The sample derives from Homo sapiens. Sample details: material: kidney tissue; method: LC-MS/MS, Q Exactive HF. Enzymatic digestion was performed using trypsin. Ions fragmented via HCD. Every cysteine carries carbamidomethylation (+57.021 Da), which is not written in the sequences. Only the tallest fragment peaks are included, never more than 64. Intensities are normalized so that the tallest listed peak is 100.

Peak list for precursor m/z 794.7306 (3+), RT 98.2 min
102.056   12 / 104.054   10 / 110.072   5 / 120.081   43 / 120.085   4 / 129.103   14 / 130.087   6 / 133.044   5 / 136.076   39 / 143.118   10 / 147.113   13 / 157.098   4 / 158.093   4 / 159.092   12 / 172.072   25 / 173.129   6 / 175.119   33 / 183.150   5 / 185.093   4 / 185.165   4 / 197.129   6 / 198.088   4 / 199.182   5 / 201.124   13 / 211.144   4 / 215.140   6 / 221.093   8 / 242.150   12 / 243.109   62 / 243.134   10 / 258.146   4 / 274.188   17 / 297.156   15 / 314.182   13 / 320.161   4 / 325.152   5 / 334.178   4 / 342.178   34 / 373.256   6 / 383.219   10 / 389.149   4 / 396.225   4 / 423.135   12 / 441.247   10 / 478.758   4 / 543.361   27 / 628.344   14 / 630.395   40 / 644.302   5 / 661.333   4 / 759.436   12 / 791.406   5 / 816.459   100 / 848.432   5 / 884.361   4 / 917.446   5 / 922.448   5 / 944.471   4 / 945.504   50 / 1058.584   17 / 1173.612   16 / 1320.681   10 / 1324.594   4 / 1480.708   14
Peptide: GNAVVGYLQCFDLEGESGLVVR - 0.99
Calculated monoisotopic mass: 2381.1685 Da
Explained intensity: 78%
Bonds covered: 17 of 21
Protein: C2 domain-containing protein 5 (C2CD5, Q86YS7)
Position in protein: 216-237
Species: Homo sapiens
Order not shown by the fragments: G1-N2, G6-Y7, L8-Q9, G18-L19
Fragment assignments:
  175.119 y1 +R
  274.188 y2 +V
  373.256 y3 +V
  543.361 y5 +GL
  630.395 y6 +S
  759.436 y7 +E
  816.459 y8 +G
  945.504 y9 +E
  1058.584 y10 +L
  1173.612 y11 +D
  1320.681 y12 +F
  1480.708 y13 +C
  172.072 b2 +GN
  243.109 b3 +A
  342.178 b4 +V
  441.247 b5 +V
  661.333 b7 +GY
  1324.594 b12
  158.093 y1-NH3
  325.152 b4-NH3
  644.302 b7-NH3
  314.182 a4
  129.103 int(VG-CO)
  157.098 int(VG)
  215.140 int(LE-CO)
  221.093 int(GY)
  242.150 int(LQ)
  243.134 int(LE)
  258.146 int(SGL)
  320.161 int(VGY)
  334.178 int(GYL)
  423.135 int(CFD)
  102.056 Imm-E
  120.081 Imm-F
  133.044 Imm-C(cam)
  136.076 Imm-Y